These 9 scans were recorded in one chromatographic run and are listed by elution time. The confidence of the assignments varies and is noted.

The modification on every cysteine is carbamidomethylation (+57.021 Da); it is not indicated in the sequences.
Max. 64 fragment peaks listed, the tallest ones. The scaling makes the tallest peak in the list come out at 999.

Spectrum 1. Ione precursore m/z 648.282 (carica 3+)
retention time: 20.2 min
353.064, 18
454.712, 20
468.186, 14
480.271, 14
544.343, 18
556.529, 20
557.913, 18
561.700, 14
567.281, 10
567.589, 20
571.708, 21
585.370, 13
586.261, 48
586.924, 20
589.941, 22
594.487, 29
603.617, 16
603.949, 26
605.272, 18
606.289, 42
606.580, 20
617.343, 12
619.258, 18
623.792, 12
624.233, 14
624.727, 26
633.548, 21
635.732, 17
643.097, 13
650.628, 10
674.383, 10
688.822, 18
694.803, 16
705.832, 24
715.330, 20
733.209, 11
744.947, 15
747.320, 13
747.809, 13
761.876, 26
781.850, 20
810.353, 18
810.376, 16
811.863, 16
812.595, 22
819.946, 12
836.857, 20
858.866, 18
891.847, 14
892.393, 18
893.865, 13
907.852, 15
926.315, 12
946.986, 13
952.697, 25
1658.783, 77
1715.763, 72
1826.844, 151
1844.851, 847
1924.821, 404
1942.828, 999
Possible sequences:
1. EGHGSSS[+79.9663]FDRELEREK: low, 55%
2. EGHGSS[+79.9663]SFDRELEREK: very low, 30%
3. anything else: very low, 15%
The doubt is over which residue is modified.
Annotated peaks (top candidate): 1942.828: p | 1658.783: y14-H3PO4 | 586.261: y14+++ | 781.850: y12++ | 810.353: y13++ | 605.272: y15+++ | 694.803: y10++ | 468.186: b5 | 480.271: y7++ | 561.700: b10-H2O++ | 624.233: b7-H3PO4 | 674.383: y5

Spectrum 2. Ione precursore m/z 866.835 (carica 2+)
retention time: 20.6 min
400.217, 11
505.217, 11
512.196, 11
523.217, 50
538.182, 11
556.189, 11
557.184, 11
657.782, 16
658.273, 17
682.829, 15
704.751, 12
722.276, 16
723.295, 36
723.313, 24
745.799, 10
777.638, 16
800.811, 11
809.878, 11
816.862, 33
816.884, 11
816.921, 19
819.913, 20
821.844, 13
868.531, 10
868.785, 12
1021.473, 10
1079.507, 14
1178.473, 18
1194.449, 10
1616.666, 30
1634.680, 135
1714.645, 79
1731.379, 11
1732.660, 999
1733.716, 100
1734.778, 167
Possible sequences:
1. DGDMHS[+79.9663]SSLTVECSK: very low, 30%
2. DGDMHSS[+79.9663]SLTVECSK: very low, 25%
3. DGDMHSSS[+79.9663]LTVECSK: very low, 20%
4. DGDMHSSSLT[+79.9663]VECSK: very low, 10%
The doubt is over which residue is modified.
Annotated peaks (top candidate): 1732.660: p | 523.217: y4 | 723.295: y12++ | 657.782: y11++ | 1079.507: y10-H3PO4 | 800.811: y14-NH3++ | 538.182: b5-H2O | 505.217: y4-H2O | 556.189: b5

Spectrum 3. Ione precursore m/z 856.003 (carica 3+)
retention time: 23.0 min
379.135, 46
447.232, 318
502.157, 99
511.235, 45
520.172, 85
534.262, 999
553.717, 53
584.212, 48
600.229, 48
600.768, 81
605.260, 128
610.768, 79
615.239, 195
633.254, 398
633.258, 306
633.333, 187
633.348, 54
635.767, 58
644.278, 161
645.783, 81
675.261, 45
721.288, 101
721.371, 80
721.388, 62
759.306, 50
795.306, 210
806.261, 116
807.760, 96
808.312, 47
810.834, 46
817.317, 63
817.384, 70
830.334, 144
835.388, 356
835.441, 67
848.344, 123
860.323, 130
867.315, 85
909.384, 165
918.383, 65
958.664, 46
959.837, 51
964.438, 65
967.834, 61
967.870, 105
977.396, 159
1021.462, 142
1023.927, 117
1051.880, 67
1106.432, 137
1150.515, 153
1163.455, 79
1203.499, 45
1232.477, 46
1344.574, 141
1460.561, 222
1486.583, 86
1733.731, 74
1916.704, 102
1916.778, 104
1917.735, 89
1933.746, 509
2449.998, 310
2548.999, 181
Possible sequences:
1. GTMDDISQEEGSS[+79.9663]QGEDSVSGSQR: moderate, 75%
2. GTMDDISQEEGS[+79.9663]SQGEDSVSGSQR: very low, 25%
The doubt is over which residue is modified.
Annotated peaks (top candidate): 534.262: y5 | 1933.746: y18 | 633.254: b6 | 835.388: y8 | 447.232: y4 | 1460.561: y14 | 795.306: y15++ | 615.239: b6-H2O | 633.333: y6 | 977.396: b9 | 830.334: b8-H2O | 1021.462: y10 | 1106.432: b10 | 605.260: a6 | 848.344: b8 | 1023.927: y19++ | 1916.704: y18-NH3 | 502.157: b5-H2O | 520.172: b5 | 1163.455: b11 | 817.384: y8-H2O | 918.383: y18-H3PO4++ | 964.438: y9 | 810.834: y16-H3PO4++ | 1232.477: b12-H2O | 511.235: y10++

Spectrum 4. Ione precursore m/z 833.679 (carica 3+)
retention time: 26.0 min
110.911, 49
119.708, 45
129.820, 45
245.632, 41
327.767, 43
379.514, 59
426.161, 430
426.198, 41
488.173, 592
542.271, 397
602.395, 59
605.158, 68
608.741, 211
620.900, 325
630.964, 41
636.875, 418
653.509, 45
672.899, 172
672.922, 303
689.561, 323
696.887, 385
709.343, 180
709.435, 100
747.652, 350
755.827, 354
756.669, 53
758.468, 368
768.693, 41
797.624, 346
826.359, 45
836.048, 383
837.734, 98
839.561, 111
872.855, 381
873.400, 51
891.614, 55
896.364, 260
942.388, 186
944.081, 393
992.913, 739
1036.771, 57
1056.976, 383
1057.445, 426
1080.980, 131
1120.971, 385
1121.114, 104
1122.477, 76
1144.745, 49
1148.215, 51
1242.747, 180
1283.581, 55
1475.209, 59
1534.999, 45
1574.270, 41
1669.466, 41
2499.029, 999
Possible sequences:
1. EEGAGATEPEYY[+79.9663]HYIPPAHCK: very low, 25%
2. EEGAGATEPEY[+79.9663]YHYIPPAHCK: very low, 20%
3. EEGAGATEPEYYHY[+79.9663]IPPAHCK: very low, 15%
4. anything else: low, 40%
The doubt is over which residue is modified.
Annotated peaks (top candidate): 2499.029: p | 992.913: b17++ | 426.161: b5-H2O | 1120.971: y19++ | 747.652: y19+++ | 942.388: y14++ | 709.343: y6

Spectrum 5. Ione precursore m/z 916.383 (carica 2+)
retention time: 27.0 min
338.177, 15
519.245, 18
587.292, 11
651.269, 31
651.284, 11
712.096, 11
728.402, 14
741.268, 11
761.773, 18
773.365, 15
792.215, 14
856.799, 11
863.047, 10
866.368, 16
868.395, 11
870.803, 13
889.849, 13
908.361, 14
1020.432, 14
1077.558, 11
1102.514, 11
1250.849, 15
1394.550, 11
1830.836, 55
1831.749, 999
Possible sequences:
1. SREYDQLY[+79.9663]EEYTR: very low, 35%
2. SREYDQLYEEY[+79.9663]TR: very low, 15%
3. SREYDQLYEEYT[+79.9663]R: very low, 10%
4. anything else: low, 40%
The doubt is over which residue is modified.
Annotated peaks (top candidate): 1831.749: p | 651.269: b5

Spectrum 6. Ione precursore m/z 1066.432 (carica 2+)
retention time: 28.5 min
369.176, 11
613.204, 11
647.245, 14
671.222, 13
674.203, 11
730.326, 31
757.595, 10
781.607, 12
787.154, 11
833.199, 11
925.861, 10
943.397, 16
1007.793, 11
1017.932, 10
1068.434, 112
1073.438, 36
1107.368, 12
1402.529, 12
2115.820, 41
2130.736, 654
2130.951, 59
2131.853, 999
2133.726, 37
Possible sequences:
1. KDEELDPMDPSSY[+79.9663]SDAPR: very low, 30%
2. KDEELDPMDPSSYS[+79.9663]DAPR: very low, 15%
3. KDEELDPMDPSS[+79.9663]YSDAPR: very low, 10%
4. anything else: low, 45%
The doubt is over which residue is modified.
Annotated peaks (top candidate): 2131.853: p | 1073.438: b9 | 730.326: b6 | 1402.529: y12

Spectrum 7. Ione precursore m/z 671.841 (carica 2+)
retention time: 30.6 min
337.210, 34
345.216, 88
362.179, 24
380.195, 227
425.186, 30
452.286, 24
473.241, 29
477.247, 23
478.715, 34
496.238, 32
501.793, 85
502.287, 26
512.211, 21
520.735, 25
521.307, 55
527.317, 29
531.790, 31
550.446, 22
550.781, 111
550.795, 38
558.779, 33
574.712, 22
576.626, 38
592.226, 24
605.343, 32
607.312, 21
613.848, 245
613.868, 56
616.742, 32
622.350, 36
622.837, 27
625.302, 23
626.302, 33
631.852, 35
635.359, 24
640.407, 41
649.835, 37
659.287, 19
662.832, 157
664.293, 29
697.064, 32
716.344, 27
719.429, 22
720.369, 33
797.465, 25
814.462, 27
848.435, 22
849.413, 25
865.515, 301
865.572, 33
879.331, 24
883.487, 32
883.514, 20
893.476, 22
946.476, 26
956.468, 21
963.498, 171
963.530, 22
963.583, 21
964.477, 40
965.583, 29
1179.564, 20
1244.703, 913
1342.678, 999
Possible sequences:
1. ELHPQLLS[+79.9663]PTK: high, 95%
Annotated peaks: 1342.678: p | 865.515: y8-H3PO4 | 380.195: b3 | 963.498: y8 | 662.832: p-H2O++ | 550.781: y9++ | 345.216: y3 | 501.793: y9-H3PO4++ | 640.407: y6-H3PO4 | 720.369: y6-H2O | 473.241: y8-H2O++ | 527.317: y5-H3PO4 | 716.344: internal-PQLLS[+79.9663]P | 814.462: b7-NH3 | 946.476: y8-NH3 | 849.413: y7-NH3 | 362.179: b3-H2O | 452.286: internal-PQLL | 477.247: b4 | 625.302: y5 | 848.435: y7-H2O | 512.211: y4 | 607.312: y10++ | 1179.564: b10-NH3

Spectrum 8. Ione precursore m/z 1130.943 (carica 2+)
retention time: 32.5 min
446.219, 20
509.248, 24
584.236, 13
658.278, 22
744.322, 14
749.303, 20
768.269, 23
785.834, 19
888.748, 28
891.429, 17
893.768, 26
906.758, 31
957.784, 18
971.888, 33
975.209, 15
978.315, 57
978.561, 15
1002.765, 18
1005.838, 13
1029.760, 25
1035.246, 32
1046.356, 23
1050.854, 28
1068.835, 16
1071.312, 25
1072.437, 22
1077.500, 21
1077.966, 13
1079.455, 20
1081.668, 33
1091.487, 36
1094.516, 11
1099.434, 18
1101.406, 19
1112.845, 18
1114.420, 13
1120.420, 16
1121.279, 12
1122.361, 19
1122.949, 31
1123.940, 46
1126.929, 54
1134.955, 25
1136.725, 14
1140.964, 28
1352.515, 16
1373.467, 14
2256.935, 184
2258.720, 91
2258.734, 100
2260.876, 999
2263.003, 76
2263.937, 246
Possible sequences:
1. MGMGNNYSGGYGT[+79.9663]PDGLGGYGR: low, 55%
2. anything else: low, 45%
Annotated peaks: 2260.876: p | 509.248: y5 | 768.269: b7 | 1072.437: y10 | 891.429: y9 | 1114.420: b11-H2O

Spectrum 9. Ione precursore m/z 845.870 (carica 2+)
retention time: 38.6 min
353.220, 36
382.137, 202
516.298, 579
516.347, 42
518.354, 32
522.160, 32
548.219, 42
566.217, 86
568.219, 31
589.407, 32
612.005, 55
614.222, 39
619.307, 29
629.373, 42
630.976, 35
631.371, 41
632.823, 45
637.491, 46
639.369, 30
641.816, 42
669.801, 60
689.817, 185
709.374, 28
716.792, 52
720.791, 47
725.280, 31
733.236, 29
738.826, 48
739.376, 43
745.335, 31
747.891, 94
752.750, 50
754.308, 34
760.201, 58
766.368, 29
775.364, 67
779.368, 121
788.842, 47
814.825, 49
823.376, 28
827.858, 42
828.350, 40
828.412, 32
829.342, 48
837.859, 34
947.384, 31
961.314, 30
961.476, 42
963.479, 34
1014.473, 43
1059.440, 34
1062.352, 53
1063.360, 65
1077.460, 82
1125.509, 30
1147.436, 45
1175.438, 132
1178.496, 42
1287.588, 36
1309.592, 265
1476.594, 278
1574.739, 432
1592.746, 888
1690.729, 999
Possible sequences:
1. TIS[+79.9663]PSTS[+79.9663]NNIPLMR: moderate, 65%
2. TIS[+79.9663]PST[+79.9663]SNNIPLMR: very low, 20%
The doubt is over which residue is modified.
Annotated peaks (top candidate): 1690.729: p | 516.298: y4 | 1476.594: y12 | 1309.592: y11 | 382.137: b3 | 689.817: y12-H3PO4++ | 1175.438: b10 | 566.217: b5 | 1077.460: b10-H3PO4 | 1063.360: b9 iso1 | 1062.352: b9 | 1147.436: a10 | 629.373: y5 | 1287.588: b12-H3PO4 | 1125.509: y9

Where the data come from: The sample derives from Homo sapiens. Sample conditions: strain: HEK293T; material: cell lysate; extract: TiO2 phosphopeptide enrichment. Proteolysis: trypsin.